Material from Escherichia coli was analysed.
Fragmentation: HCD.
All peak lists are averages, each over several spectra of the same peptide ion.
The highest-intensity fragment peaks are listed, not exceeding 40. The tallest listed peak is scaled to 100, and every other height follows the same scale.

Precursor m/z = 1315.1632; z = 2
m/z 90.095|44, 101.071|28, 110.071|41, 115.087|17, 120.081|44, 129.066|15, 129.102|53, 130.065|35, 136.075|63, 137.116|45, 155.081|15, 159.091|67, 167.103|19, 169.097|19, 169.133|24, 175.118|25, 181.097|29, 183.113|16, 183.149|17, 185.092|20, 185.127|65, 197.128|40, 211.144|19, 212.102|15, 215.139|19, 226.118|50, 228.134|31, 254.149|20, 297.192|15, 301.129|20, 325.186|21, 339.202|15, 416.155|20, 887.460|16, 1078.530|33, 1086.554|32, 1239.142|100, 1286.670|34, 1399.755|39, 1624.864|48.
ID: GAINWDLM(+57.02)PQISIGAAGWTTLGSR(+57.02)
How sure: about even
Other possibilities: none found
Interpreted peaks:
a2+: 101.07
b2+: 129.07
imm(W): 159.09
y23++: 1286.67
b15+: 1624.86